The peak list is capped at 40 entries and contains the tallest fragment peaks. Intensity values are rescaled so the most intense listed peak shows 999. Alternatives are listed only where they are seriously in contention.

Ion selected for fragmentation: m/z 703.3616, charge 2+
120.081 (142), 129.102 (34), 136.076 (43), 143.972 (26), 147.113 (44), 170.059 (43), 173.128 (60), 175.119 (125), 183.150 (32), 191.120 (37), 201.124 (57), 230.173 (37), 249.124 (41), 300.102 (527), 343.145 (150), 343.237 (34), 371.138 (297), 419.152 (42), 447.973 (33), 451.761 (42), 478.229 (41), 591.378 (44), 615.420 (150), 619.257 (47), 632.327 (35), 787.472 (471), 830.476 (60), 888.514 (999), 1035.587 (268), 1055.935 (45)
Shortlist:
1. [-17.0265]-QGMAFTGDTLLIR (99%)
Elemental formula: C62H100N16O19S
Mass error: +1.1 ppm
Matched intensity: 80%
Source protein: Persulfide dioxygenase ETHE1, mitochondrial (LOC113495810, A0A7E5VQF9)
Position in protein: 163-175
Measured neutral mass: 1404.709 Da
Residues whose order the peaks leave open: Q1-M3, G7-D8, T9-I12
Peak annotations: 120.08 is imm F | 175.12 is y1 | 249.12 is int. FT | 300.10 is b3 | 343.15 is a4 | 371.14 is b4 | 615.42 is y5 | 619.26 is b6 | 787.47 is y7 | 888.51 is y8 | 1035.59 is y9

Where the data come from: Species in the dataset: Spodoptera frugiperda and Trichoplusia ni. Protein digestion was performed with trypsin. Multiply charged fragments may be listed at their singly charged m/z, since the data were charge-deconvoluted.